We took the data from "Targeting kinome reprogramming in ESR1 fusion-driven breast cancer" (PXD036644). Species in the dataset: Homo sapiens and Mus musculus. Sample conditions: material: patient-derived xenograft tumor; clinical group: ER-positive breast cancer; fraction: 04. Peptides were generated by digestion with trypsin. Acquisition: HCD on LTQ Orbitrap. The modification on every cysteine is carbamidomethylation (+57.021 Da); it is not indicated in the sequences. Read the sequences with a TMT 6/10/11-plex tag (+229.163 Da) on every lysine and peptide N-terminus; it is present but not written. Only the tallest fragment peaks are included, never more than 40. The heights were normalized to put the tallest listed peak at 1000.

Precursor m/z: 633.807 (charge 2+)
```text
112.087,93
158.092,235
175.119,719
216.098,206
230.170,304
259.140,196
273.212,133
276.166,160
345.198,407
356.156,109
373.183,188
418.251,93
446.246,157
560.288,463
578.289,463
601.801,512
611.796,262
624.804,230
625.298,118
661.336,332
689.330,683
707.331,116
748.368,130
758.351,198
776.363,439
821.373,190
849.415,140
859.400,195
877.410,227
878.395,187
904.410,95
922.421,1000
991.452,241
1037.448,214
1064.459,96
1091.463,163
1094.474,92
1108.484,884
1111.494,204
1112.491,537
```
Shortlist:
1) DTNESTNTR (secure)
PTMs: only the fixed ones
Calculated mass: 1265.6051 Da
Cleavages seen: 8 of 8
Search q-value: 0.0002
Residues the ladder does not order: none
Matched peaks:
imm(R-NH3): 112.09
y1-NH3+: 158.09
y1+: 175.12
int(TN): 216.10
tag ion: 230.17
y2-NH3+: 259.14
y2+: 276.17
b1+: 345.20
y3-NH3+: 373.18
a2+: 418.25
b2+: 446.25
b3+: 560.29
y5+: 578.29
parent-H2O++: 624.80
parent-NH3++: 625.30
a4+: 661.34
b4+: 689.33
y6+: 707.33
a5+: 748.37
b5-H2O+: 758.35
b5+: 776.36
y7+: 821.37
a6+: 849.42
b6-H2O+: 859.40
b6+: 877.41
y8-H2O+: 904.41
y8+: 922.42
b7+: 991.45